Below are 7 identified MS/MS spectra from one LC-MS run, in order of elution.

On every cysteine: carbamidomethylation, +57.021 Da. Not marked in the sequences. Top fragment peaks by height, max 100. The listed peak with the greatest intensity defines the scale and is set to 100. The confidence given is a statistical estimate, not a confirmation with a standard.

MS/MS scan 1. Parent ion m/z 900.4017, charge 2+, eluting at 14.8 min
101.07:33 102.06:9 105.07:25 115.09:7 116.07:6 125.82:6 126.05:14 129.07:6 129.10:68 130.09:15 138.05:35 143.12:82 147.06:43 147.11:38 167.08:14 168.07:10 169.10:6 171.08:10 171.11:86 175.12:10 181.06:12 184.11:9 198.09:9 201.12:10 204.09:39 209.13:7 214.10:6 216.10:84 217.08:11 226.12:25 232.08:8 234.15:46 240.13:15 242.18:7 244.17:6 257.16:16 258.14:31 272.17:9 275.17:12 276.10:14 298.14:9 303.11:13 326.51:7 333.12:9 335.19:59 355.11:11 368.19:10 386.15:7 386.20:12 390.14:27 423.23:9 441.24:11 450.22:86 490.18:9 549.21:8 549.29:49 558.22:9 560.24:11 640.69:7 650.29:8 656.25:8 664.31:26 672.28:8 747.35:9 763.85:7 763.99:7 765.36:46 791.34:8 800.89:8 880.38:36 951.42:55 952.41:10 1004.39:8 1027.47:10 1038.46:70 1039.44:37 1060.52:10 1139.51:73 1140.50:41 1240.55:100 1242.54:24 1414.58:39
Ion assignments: 147.11 -> y1 | 234.15 -> y2 | 335.19 -> y3 | 450.22 -> y4 | 549.29 -> y5 | 664.31 -> y6 | 765.36 -> y7 | 880.38 -> y8 | 951.42 -> y9 | 1038.46 -> y10 | 1139.51 -> y11 | 1240.55 -> y12 | 560.24 -> b5 | 129.10 -> y1-18 | 130.09 -> y1-17 | 747.35 -> y7-18 | 101.07 -> immonium Q
Candidate peptides:
  (+43.01)-GLSQMTTSADTDVDTSK (almost certain)
Intensity explained: 43%

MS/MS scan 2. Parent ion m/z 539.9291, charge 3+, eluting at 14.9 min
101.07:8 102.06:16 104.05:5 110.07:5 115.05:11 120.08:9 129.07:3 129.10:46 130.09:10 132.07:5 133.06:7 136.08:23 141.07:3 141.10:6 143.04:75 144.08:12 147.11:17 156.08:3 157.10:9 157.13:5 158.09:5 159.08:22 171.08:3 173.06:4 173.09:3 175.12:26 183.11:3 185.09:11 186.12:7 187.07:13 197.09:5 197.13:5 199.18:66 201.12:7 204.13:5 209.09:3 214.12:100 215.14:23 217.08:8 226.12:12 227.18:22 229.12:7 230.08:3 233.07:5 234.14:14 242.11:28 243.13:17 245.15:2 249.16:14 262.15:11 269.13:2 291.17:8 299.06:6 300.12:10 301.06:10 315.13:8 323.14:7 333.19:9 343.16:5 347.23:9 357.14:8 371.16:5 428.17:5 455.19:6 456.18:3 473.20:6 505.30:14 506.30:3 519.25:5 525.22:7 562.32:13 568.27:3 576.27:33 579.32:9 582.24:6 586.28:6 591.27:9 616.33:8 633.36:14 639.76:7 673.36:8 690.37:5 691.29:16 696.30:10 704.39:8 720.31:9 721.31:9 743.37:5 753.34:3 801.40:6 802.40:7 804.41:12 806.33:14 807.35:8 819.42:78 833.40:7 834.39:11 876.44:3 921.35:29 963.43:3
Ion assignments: 175.12 -> y1 | 262.15 -> y2 | 333.19 -> y3 | 519.25 -> y5 | 576.27 -> y6 | 691.29 -> y7 | 806.33 -> y8 | 921.35 -> y9 | 525.22 -> y10^2 | 582.24 -> y11^2 | 639.76 -> y12^2 | 696.30 -> y13^2 | 227.18 -> b2 | 158.09 -> y1-17 | 199.18 -> a2 | 230.08 -> internal N(+0.98)GG | 315.13 -> internal GGEA | 343.16 -> internal LDN | 473.20 -> internal DNKD | 102.06 -> immonium E
Candidate peptides:
  LLLDNKDDN(+0.98)GGEASR (almost certain)
Intensity explained: 25%

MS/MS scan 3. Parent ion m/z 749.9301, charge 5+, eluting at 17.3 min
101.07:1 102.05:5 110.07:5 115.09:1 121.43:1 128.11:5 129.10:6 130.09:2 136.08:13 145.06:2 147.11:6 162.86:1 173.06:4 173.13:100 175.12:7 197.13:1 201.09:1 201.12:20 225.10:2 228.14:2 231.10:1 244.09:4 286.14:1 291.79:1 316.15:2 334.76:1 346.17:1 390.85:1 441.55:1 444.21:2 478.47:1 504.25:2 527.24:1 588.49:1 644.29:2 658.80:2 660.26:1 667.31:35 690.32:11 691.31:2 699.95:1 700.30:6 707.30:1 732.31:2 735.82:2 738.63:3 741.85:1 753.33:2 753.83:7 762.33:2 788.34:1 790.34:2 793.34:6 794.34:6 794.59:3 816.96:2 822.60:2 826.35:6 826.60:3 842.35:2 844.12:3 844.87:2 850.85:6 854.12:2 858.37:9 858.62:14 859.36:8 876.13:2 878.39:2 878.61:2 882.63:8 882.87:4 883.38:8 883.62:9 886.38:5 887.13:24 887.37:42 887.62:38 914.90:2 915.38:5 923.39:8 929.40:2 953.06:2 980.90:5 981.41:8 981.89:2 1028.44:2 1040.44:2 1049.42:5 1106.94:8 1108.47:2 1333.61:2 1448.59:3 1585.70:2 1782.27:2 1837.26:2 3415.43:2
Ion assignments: 175.12 -> y1 | 504.25 -> y5 | 690.32 -> y7 | 1049.42 -> y10 | 1333.61 -> y12 | 667.31 -> y12^2 | 753.33 -> y14^2 | 859.36 -> y16^2 | 923.39 -> y18^2 | 980.90 -> y19^2 | 699.95 -> y20^3 | 1106.94 -> y21^2 | 201.12 -> b2 | 316.15 -> b3 | 444.21 -> b5 | 658.80 -> y12-17^2 | 850.85 -> y16-17^2 | 914.90 -> y18-17^2 | 1040.44 -> y20-18^2 | 173.13 -> a2 | 145.06 -> internal SG | 173.06 -> internal DG | 201.09 -> internal AE | 244.09 -> internal DGA | 286.14 -> internal LDG | 101.07 -> immonium Q | 102.05 -> immonium E | 110.07 -> immonium H | 981.41 -> y19^2 13C
Candidate peptides:
  SLDGAEFSRPASVSEN(+0.98)HDAGPDGDKRDEDGESGGQR (highly likely)
Intensity explained: 46%

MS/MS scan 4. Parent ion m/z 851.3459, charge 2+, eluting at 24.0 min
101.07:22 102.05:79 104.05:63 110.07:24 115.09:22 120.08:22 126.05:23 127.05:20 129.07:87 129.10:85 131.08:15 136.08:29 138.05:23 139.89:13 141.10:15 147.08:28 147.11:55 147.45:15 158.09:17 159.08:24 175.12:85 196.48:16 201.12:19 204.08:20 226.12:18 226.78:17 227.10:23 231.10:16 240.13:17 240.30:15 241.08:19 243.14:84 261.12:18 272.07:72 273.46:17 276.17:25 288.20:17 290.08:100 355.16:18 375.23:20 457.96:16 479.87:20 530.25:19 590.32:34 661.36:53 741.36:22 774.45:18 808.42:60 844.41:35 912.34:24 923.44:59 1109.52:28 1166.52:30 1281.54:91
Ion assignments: 175.12 -> y1 | 276.17 -> y2 | 375.23 -> y3 | 590.32 -> y5 | 661.36 -> y6 | 808.42 -> y7 | 923.44 -> y8 | 1109.52 -> y10 | 1166.52 -> y11 | 1281.54 -> y12 | 290.08 -> b2 | 158.09 -> y1-17 | 272.07 -> b2-18 | 102.05 -> a1 | 131.08 -> internal AS-28 | 159.08 -> internal AS | 201.12 -> internal VT | 101.07 -> immonium Q | 104.05 -> immonium M | 120.08 -> immonium F
Candidate peptides:
  ECMN(+0.98)GGEDFASQVTR (almost certain)
Intensity explained: 50%

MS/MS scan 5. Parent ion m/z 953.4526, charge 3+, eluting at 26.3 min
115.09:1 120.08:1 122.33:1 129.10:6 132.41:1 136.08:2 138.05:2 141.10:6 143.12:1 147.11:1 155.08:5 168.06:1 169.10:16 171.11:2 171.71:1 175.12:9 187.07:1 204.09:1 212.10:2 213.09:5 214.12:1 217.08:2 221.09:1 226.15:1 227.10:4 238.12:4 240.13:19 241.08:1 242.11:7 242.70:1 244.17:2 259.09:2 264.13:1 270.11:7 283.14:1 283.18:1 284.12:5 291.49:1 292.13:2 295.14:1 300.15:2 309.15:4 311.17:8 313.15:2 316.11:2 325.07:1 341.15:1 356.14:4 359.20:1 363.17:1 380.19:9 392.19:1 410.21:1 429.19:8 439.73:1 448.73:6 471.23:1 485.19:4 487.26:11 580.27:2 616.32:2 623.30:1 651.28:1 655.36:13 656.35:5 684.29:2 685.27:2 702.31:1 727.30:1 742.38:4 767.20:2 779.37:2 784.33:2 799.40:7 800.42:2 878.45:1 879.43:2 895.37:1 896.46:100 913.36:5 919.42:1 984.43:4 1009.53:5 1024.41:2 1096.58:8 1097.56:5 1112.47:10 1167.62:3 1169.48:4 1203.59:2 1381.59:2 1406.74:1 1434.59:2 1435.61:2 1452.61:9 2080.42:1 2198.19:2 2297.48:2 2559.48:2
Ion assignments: 175.12 -> y1 | 487.26 -> y4 | 655.36 -> y6 | 742.38 -> y7 | 799.40 -> y8 | 896.46 -> y9 | 448.73 -> y9^2 | 1009.53 -> y10 | 1096.58 -> y11 | 1167.62 -> y12 | 1406.74 -> y15 | 171.11 -> b2 | 300.15 -> b3 | 429.19 -> b4 | 784.33 -> b7 | 913.36 -> b8 | 984.43 -> b9 | 1112.47 -> b10 | 1169.48 -> b11 | 1381.59 -> b13 | 1452.61 -> b14 | 878.45 -> y9-18 | 879.43 -> y9-17 | 439.73 -> y9-18^2 | 895.37 -> b8-18 | 1434.59 -> b14-18 | 1435.61 -> b14-17 | 143.12 -> a2 | 141.10 -> internal AP-28 | 155.08 -> internal GP | 169.10 -> internal AP | 187.07 -> internal GE | 213.09 -> internal PD | 214.12 -> internal AAA | 227.10 -> internal EP | 240.13 -> internal APA | 241.08 -> internal EE-18 | 242.11 -> internal PGS | 259.09 -> internal EE | 270.11 -> internal GPD | 283.14 -> internal QGP | 284.12 -> internal PDA | 295.14 -> internal PSQ-18 | 311.17 -> internal APAA | 313.15 -> internal PSQ | 316.11 -> internal GEE | 341.15 -> internal GPDA | 356.14 -> internal EEP | 410.21 -> internal PGSPA | 485.19 -> internal EEPE
Candidate peptides:
  LGEEPEEEAQGPDAPAAASLPGSPAPSQR (almost certain)
Intensity explained: 78%

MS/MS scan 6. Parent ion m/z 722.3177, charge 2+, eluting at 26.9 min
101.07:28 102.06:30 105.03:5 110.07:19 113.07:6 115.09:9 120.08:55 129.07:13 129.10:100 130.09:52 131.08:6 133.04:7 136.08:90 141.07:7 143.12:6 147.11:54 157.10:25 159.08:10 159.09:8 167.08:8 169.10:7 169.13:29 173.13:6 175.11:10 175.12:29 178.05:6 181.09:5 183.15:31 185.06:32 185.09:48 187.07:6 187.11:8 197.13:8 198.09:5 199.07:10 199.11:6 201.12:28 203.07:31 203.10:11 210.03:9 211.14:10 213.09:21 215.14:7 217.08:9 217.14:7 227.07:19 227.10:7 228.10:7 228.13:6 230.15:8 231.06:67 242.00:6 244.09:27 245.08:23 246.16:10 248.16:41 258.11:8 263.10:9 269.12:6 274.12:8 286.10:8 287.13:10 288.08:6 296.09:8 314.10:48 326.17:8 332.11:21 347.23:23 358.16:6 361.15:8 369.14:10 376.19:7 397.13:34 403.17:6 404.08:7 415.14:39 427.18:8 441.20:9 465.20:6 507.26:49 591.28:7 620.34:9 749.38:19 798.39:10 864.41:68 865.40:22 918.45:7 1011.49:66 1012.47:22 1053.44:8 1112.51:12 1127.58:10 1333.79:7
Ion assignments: 147.11 -> y1 | 248.16 -> y2 | 347.23 -> y3 | 507.26 -> y4 | 620.34 -> y5 | 749.38 -> y6 | 864.41 -> y7 | 1011.49 -> y8 | 231.06 -> b2 | 332.11 -> b3 | 129.10 -> y1-18 | 130.09 -> y1-17 | 230.15 -> y2-18 | 314.10 -> b3-18 | 415.14 -> b4-18 | 203.07 -> a2 | 358.16 -> internal DEI | 361.15 -> internal CVT | 403.17 -> internal EIC | 102.06 -> immonium E | 120.08 -> immonium F | 133.04 -> immonium C(cam)
Candidate peptides:
  DDTTFDEICVTK (almost certain)
Intensity explained: 46%

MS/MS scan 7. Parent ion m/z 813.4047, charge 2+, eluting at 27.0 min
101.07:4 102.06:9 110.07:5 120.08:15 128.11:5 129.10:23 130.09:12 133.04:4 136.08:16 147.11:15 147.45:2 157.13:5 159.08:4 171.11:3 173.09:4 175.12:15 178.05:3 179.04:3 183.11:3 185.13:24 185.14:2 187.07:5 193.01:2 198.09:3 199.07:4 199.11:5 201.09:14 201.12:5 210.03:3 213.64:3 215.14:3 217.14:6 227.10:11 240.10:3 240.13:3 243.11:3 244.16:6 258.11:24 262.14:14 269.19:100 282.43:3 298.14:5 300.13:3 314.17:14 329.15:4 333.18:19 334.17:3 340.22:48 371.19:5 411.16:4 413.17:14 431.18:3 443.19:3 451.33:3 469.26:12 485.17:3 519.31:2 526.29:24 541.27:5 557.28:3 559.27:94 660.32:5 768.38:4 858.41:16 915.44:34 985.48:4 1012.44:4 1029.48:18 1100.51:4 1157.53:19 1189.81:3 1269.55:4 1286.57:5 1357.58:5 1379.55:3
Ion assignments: 147.11 -> y1 | 262.14 -> y2 | 333.18 -> y3 | 559.27 -> y5 | 660.32 -> y6 | 858.41 -> y8 | 915.44 -> y9 | 1029.48 -> y10 | 1100.51 -> y11 | 1157.53 -> y12 | 1286.57 -> y13 | 269.19 -> b2 | 340.22 -> b3 | 469.26 -> b4 | 526.29 -> b5 | 768.38 -> b8 | 129.10 -> y1-18 | 130.09 -> y1-17 | 541.27 -> y5-18 | 1012.44 -> y10-17 | 1269.55 -> y13-17 | 128.11 -> a1 | 157.13 -> internal IA-28 | 159.08 -> internal EG-28 | 171.11 -> internal PT-28 | 173.09 -> internal AE-28 | 185.13 -> internal IA | 187.07 -> internal EG | 199.11 -> internal PT | 201.09 -> internal AE | 227.10 -> internal PE | 240.10 -> internal AEG-18 | 243.11 -> internal GAN | 258.11 -> internal AEG | 298.14 -> internal PEA | 300.13 -> internal GANG | 314.17 -> internal IAE | 329.15 -> internal AEGA | 371.19 -> internal IAEG | 413.17 -> internal PEAD | 102.06 -> immonium E
Candidate peptides:
  (+42.01)-IIAEGANGPTTPEADK (almost certain)
Intensity explained: 81%

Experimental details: Organism: Homo sapiens. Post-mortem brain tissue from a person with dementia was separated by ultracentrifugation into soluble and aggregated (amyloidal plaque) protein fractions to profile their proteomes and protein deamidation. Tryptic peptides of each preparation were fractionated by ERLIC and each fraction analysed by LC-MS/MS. Recorded for this sample: run type: fraction series; material: post-mortem brain tissue; clinical group: dementia; fraction: ERLIC fraction 17. The protease here was trypsin. Peptides were fragmented with HCD.